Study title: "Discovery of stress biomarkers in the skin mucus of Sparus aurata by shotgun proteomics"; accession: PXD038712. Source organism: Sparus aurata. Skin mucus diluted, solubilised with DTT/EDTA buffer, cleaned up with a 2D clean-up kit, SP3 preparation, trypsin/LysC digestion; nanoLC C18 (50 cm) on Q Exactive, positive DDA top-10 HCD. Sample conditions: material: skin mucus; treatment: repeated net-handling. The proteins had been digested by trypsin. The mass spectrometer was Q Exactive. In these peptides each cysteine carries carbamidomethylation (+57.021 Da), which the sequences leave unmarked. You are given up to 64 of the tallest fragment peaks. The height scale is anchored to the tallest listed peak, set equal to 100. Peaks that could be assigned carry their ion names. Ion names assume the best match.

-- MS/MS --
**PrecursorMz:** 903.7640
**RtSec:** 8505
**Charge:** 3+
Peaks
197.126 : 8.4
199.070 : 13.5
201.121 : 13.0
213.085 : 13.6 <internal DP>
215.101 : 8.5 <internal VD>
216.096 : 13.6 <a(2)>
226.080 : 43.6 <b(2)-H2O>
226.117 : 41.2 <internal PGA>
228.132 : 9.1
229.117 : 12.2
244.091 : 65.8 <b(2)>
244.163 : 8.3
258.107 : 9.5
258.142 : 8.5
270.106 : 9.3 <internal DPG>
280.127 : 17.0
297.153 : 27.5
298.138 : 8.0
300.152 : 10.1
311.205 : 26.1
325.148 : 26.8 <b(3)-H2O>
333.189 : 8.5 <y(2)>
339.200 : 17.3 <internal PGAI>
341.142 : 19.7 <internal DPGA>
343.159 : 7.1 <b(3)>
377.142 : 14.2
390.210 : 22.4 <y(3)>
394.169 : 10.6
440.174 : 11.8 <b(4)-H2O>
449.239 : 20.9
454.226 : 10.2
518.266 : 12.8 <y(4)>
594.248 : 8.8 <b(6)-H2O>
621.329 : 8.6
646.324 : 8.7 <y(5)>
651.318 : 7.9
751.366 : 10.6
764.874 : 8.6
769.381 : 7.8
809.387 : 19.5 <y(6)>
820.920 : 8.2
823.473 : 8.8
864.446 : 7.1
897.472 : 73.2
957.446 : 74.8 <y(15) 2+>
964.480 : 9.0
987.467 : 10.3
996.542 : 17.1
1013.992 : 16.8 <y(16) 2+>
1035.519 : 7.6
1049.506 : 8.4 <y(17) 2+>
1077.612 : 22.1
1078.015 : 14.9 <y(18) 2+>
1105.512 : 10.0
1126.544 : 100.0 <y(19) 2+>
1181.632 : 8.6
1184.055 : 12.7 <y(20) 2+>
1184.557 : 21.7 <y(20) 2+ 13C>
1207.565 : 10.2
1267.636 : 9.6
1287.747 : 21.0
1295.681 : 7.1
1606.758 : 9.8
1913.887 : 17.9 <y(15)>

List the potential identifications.
ENVDPGAIPFMDRDVMLYQQGWK
Probability: 0.99

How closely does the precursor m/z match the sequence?
The theoretical value, m/z 903.7648, yields a relative error of -0.9 ppm.